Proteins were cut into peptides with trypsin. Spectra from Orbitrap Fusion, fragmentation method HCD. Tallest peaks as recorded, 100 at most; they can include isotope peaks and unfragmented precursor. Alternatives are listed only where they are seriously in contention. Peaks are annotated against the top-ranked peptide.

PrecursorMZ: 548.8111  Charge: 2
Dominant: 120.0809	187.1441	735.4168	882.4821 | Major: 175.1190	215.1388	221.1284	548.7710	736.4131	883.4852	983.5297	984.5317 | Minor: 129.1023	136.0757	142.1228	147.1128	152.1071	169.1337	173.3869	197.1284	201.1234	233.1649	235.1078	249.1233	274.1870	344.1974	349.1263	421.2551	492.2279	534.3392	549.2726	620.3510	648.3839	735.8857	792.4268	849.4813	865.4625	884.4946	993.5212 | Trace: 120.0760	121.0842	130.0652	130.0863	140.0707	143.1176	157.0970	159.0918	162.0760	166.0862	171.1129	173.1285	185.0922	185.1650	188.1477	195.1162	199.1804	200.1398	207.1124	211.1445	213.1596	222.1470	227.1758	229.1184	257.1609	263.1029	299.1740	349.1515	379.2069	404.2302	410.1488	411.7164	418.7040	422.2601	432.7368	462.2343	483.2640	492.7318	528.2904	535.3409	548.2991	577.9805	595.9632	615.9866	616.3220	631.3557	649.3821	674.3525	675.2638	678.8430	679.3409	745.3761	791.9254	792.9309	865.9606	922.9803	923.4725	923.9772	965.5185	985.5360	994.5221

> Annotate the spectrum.
| m/z | ion |
|---|---|
| 175.12 | y1 +R |
| 274.19 | y2 +V |
| 421.26 | y3 +F |
| 534.34 | y4 +L |
| 648.38 | y5 +N |
| 735.42 | y6 +S |
| 882.48 | y7 +F |
| 983.53 | y8 +T |
| 215.14 | b2 +IT |
| 257.16 | y2-NH3 |
| 404.23 | y3-NH3 |
| 631.36 | y5-NH3 |
| 865.46 | y7-NH3 |
| 432.74 | y7-H2O 2+ |
| 965.52 | y8-H2O |
| 483.26 | y8-H2O 2+ |
| 197.13 | b2-H2O |
| 344.20 | b3-H2O |
| 187.14 | a2 |
| 207.11 | internal FS-CO |
| 221.13 | internal TF-CO |
| 235.11 | internal FS |
| 249.12 | internal TF |
| 349.15 | internal FSN |
| 462.23 | internal FSNL |
| 120.08 | F immonium |
| 121.08 | F immonium 13C |
| 188.15 | a2 13C |
| 422.26 | y3 13C |
| 535.34 | y4 13C |
| 649.38 | y5 13C |
| 883.49 | y7 13C |
| 884.49 | y7 13C2 |
| 984.53 | y8 13C |
| 985.54 | y8 13C2 |

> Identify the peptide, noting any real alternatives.
ITFSNLFVR (almost certain)

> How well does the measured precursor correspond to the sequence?
The calculated m/z is 548.8111, so the error is 0.0 ppm.

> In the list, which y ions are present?
y1, y2, y3, y4, y5, y6, y7 and y8.

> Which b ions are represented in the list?
b2.